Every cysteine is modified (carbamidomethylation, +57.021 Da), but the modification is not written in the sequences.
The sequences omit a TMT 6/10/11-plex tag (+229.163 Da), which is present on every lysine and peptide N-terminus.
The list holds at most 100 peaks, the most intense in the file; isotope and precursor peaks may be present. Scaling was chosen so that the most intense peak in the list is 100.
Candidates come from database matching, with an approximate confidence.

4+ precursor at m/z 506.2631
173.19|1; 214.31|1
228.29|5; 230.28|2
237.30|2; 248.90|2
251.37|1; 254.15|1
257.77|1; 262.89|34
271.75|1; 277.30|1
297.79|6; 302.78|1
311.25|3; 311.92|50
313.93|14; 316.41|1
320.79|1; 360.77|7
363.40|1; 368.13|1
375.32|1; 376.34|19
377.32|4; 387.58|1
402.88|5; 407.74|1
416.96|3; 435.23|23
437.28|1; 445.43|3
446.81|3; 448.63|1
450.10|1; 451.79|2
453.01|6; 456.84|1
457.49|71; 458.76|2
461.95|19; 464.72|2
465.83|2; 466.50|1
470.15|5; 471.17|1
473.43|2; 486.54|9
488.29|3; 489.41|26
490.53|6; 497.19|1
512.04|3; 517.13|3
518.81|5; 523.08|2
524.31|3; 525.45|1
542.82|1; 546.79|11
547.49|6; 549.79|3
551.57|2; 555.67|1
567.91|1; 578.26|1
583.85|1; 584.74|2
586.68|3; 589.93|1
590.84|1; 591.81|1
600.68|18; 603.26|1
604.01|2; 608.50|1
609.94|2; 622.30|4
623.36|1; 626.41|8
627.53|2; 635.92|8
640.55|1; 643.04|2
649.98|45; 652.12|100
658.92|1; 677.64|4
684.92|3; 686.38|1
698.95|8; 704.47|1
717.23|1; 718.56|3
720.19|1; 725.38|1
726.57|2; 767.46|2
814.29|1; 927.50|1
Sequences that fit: {"S[+79.9663]RS[+79.9663]PLGFYVHLK": 0.98}
Modifications: phosphorylation on S1 and phosphorylation on S3; Molecular formula: C82[13C]8H144N20[15N]2O26P2; Error: -3.6 ppm; Backbone bonds with an ion: 5 of 11; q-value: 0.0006; Protein match: RNA-binding protein 12B (RBM12B, Q8IXT5); Position in protein: 278-289; Neutral mass: 2021.023 Da; Order not shown by the fragments: S1-S3, P4-L5, G6-V9
Fragment matches:
mz,ion
376.34,y1+ +K
489.41,y2+ +L
626.41,y3+ +H
313.93,y3++
546.79,y7++
652.12,y9++ +PL
435.23,y9+++
698.95,b9++
228.29,b2-H3PO4++
622.30,b3-H3PO4+
311.92,b3-H3PO4++
416.96,b5-H3PO4++
445.43,b6-H3PO4++
600.68,b8-H3PO4++
718.56,b10-H3PO4++
377.32,y1+ isotope
490.53,y2+ isotope
623.36,b3-H3PO4+ isotope
627.53,y3+ isotope

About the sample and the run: Sampled organism(s): Homo sapiens. Sample conditions: strain: HEK293T; material: cells; extract: phosphopeptide enrichment (Fe-NTA); fraction: 6. Peptides were generated by digestion with trypsin. Mass spectrometer: Orbitrap Fusion Lumos. Fragmentation method: CID. Expect fragment mass errors of up to 0.5 m/z.